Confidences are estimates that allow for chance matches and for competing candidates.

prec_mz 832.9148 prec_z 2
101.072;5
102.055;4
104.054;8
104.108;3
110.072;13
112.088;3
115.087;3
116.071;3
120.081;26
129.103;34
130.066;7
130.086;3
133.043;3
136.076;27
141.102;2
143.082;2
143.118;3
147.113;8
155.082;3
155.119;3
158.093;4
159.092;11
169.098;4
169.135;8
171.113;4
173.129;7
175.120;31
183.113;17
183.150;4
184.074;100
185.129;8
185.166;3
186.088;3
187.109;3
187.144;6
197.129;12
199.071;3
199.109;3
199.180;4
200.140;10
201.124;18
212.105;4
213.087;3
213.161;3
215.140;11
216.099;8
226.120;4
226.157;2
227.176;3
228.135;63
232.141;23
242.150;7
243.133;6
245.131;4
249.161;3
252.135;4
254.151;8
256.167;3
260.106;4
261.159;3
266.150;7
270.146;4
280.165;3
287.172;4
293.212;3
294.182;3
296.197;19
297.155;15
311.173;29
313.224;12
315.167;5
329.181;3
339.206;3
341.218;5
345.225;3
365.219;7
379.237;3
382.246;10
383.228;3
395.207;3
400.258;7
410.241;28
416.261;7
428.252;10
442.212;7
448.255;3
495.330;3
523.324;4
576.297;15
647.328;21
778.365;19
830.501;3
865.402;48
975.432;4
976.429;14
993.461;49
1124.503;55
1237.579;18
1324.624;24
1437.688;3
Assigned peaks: 175.120 y1 +R, 232.141 y2 +G, 345.225 y3 +L, 416.261 y4 +A, 576.297 y5 +C[Carbamidomethyl], 647.328 y6 +A, 778.365 y7 +M, 865.402 y8 +S, 993.461 y9 +Q, 1124.503 y10 +M, 1237.579 y11 +L, 1324.624 y12 +S, 1437.688 y13 +L, 228.135 b3 +AGV, 341.218 b4 +L, 428.252 b5 +S, 158.093 y1-NH3, 976.429 y9-NH3, 410.241 b5-H2O, 523.324 b6-H2O, 101.072 a2, 200.140 a3, 313.224 a4, 400.258 a5, 143.118 LG-CO internal, 171.113 LG internal, 173.129 LS-CO internal, 183.113 LS-H2O internal, 185.129 AL internal, 185.166 VL-CO internal, 201.124 LS internal, 213.161 VL internal, 216.099 QS internal, 242.150 ALG internal, 245.131 LM internal, 260.106 MQ internal, 104.054 imm. M, 112.088 imm. R-NH3, 133.043 imm. C(cam)
Sequence: AGVLSLMQSMAC[Carbamidomethyl]ALGR
How sure: 99%
Modifications: carbamidomethylation on C12
Calculated monoisotopic mass: 1663.8208 Da
Share of listed intensity explained: 54%
Bonds covered: 13 of 15
Protein match: Alcohol dehydrogenase (NCU09035, Q7S2U0)
Species: Neurospora crassa
Neutral mass: 1663.815 Da

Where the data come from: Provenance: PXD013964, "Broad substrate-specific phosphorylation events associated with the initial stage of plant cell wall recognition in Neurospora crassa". organism=Neurospora crassa. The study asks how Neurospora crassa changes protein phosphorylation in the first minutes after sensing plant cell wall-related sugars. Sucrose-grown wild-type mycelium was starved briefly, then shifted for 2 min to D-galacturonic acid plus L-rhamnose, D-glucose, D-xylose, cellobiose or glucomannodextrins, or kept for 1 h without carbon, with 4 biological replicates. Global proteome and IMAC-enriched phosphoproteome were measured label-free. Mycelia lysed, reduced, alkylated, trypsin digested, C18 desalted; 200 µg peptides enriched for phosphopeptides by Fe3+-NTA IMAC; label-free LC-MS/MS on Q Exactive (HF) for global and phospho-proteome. Experimental condition: strain: FGSC 2489; genotype: wild type; medium: Vogel's salts, pre-grown on 2% sucrose; treatment: D-xylose; dose: 2 mM; time: 2 minute. Proteins were cut into peptides with trypsin.